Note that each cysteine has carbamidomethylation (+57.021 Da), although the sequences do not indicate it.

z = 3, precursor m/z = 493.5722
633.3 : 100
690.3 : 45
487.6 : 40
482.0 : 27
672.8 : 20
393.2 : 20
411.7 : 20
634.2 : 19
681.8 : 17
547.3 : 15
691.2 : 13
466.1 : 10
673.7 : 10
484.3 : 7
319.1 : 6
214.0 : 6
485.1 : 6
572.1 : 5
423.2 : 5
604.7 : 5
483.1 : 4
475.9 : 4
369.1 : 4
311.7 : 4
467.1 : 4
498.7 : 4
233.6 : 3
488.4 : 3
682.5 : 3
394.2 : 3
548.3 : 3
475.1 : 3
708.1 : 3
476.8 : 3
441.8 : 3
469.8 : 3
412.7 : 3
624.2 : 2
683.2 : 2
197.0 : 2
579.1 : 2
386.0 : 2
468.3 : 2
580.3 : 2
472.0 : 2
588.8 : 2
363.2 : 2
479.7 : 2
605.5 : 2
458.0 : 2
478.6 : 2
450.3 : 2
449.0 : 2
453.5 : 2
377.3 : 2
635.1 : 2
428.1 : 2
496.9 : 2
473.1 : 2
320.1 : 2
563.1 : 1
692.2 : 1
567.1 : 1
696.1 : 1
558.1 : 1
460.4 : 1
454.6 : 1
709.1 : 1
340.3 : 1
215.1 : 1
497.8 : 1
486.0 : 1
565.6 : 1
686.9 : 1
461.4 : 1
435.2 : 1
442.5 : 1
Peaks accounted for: 633.3 (y11²⁺), 690.3 (y12²⁺), 487.6 (parent-H2O³⁺), 681.8 (y12-NH3²⁺ or y12-H2O²⁺), 547.3 (y9²⁺), 466.1 (y4), 319.1 (y3), 214.0 (b2), 423.2 (y7²⁺), 604.7 (y10²⁺), 369.1 (b4-NH3), 467.1 (y4+i), 197.0 (b2-NH3)
Candidates, best first:
1. VNGDTFHELFGSR, probability 99%
Precursor mass error: -0.1 ppm
Residues whose order the peaks leave open: T5-F6, H7-L9, G11-R13

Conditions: The proteins had been digested by trypsin. Fragmentation was done with CID. Fragments were measured at unit resolution, so match them within 0.5 m/z.